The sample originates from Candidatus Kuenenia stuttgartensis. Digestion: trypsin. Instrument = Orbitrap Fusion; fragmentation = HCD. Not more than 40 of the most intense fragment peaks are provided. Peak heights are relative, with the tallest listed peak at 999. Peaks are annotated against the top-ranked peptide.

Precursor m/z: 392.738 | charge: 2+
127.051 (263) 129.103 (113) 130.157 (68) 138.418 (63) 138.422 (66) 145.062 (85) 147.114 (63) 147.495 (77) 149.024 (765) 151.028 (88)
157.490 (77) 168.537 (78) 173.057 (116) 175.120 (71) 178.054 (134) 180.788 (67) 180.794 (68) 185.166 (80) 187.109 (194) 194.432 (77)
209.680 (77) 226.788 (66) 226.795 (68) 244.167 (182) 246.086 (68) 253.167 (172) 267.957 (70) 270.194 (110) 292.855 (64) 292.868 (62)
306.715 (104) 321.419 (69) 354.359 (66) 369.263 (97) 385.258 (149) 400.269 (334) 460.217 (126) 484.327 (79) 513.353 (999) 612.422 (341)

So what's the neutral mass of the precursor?
It comes to 783.461 Da, via (m/z − 1.00728) × 2.

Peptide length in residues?
The peptide is 7 residues long.

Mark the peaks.
147.114 → y1
244.167 → y2
400.269 → y3
513.353 → y4
612.422 → y5
306.715 → y5^2
173.057 → b2
129.103 → y1-18
145.062 → a2
369.263 → internal VIR

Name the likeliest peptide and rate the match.
  GDVIRPK (98%)

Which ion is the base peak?
m/z 513.353, ion y4, the last 4 residues (IRPK), charge 1+.

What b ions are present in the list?
b2.

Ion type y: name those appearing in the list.
y1, y2, y3, y4 and y5.